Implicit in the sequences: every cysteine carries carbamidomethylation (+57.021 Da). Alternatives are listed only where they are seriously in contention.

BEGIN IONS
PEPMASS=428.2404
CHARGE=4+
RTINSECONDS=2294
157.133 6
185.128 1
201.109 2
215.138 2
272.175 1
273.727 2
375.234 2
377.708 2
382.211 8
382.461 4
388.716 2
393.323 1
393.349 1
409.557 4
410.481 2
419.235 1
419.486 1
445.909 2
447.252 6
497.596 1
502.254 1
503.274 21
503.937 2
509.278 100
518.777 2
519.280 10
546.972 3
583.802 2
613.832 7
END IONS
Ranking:
1) AIWIANKHTGKDTVR - very likely
Calculated mass: 1708.9373 Da
Intensity explained: 74%
Backbone bonds with an ion: 6 of 14
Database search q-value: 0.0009
Taxon: Mus musculus
Observed mass: 1708.932 Da
Order taken from the database: A5-H8, T9-D12, T13-R15
Peak assignments: 157.133 = a2+; 185.128 = b2+; 375.234 = y3+; 382.211 = y13++++; 382.461 = y13++++ M+1; 388.716 = y7++; 409.557 = y11+++; 410.481 = y14++++; 445.909 = b12+++; 447.252 = y12+++; 509.278 = y13+++; 546.972 = y14+++; 613.832 = y11++

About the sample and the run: The sample derives from Mus musculus. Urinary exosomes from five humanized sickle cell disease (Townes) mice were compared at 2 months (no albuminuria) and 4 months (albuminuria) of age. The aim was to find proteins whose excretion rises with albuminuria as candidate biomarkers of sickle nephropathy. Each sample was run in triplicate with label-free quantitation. Conditions of this sample: genotype: humanized sickle cell disease (Townes); material: urinary exosomes. The protease here was trypsin. Measured on LTQ Orbitrap (CID).